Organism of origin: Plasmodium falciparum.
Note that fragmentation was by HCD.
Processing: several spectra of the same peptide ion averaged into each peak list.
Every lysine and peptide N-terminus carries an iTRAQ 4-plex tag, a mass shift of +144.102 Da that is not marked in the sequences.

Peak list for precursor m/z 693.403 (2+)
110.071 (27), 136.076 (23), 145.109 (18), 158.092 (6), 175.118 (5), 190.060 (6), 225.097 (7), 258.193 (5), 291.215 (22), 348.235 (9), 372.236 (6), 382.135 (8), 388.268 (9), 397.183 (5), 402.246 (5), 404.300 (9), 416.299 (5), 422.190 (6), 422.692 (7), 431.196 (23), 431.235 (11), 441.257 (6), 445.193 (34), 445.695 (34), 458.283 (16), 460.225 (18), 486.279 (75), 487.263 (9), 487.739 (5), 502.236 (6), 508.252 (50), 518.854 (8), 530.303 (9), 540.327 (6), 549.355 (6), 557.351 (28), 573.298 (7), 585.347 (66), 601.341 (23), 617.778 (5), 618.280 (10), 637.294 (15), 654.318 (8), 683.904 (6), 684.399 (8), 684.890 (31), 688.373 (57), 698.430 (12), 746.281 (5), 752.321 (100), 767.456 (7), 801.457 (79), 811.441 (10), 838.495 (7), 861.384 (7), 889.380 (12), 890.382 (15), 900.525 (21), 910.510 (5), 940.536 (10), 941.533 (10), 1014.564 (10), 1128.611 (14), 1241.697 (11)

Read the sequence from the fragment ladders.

The neutral mass is 1384.791 Da for the 2+ precursor at m/z 693.403.

y series, C-terminal residue first, counted from water plus a proton (19.018):
y1 175.118: +156.100 = R
y? 431.235: +256.117 = a gap consistent with Q + Q
y? 530.303: +99.068 = V
y? 601.341: +71.038 = A
y? 688.373: +87.032 = S
y? 801.457: +113.084 = L/I
y? 900.525: +99.068 = V
y? 1014.564: +114.039 = N
y? 1128.611: +114.047 = N
Going from the last y ion to the whole peptide (MH+): 257.19 = L/I with the terminal +144.10

The b series is read from the N-terminus and starts from a proton (1.007):
b1 258.193: +257.186 = L/I with the terminal +144.10
b2 372.236: +114.043 = N
b3 486.279: +114.043 = N
b4 585.347: +99.068 = V
b5 698.430: +113.083 = L/I

So far the sequence reads LNNVLSAV[256.117 Da]R, with masses in place of the unread parts. I and L are not distinguished.

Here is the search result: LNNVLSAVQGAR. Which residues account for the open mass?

Gap 256.117 -> QGA (256.117)
Total: 1384.791 Da calculated, 1384.791 Da from the precursor.

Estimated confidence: 99%
Ion assignments: 145.109 -> intact tag, 158.092 -> y1-NH3, 175.118 -> y1, 258.193 -> b1, 372.236 -> b2, 431.235 -> y4, 458.283 -> a3, 486.279 -> b3, 530.303 -> y5, 557.351 -> a4, 585.347 -> b4, 601.341 -> y6, 684.399 -> p-H2O++, 684.890 -> p-NH3++, 688.373 -> y7, 698.430 -> b5, 767.456 -> b6-H2O, 801.457 -> y8, 838.495 -> b7-H2O, 900.525 -> y9, 1014.564 -> y10, 1128.611 -> y11